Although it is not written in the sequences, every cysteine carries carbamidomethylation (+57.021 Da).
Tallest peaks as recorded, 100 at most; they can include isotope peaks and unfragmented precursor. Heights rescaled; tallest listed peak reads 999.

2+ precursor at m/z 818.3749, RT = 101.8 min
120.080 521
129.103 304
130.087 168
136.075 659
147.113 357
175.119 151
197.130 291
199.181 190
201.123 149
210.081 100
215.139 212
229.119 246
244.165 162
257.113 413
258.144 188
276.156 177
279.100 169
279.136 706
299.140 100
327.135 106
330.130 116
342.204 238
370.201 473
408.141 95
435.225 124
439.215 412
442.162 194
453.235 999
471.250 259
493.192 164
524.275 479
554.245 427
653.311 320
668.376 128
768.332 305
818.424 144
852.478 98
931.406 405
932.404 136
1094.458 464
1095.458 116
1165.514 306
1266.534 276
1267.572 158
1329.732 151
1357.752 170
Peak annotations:
m/z 147.113: y1
m/z 276.156: y2
m/z 439.215: y3
m/z 554.245: y4
m/z 653.311: y5
m/z 768.332: y6
m/z 931.406: y7
m/z 1094.458: y8
m/z 1165.514: y9
m/z 1266.534: y10
m/z 257.113: b2
m/z 370.201: b3
m/z 471.250: b4
m/z 129.103: y1-H2O
m/z 130.087: y1-NH3
m/z 258.144: y2-H2O
m/z 453.235: b4-H2O
m/z 524.275: b5-H2O
m/z 229.119: a2
m/z 342.204: a3
m/z 197.130: internal-LT-H2O
m/z 215.139: internal-LT
m/z 299.140: internal-YY-CO
m/z 327.135: internal-YY
m/z 330.130: internal-DVD
m/z 408.141: internal-DYE
m/z 442.162: internal-YYD
m/z 493.192: internal-YDVD
m/z 136.075: Y immonium
m/z 932.404: y7 isotope
m/z 1095.458: y8 isotope
Leading candidate: [Formyl]-DLLTAYYDVDYEK
How sure: 0.90
Explained intensity: 75%
Bonds covered: 11 of 12
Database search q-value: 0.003
Protein: Protein disulfide-isomerase A3 (Pdia3, P11598)
Precursor neutral mass: 1634.735 Da

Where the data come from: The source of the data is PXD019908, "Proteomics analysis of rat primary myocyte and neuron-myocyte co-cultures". Sampled organism(s): Rattus norvegicus. Digestion protease: trypsin. Instrument of acquisition: Q Exactive.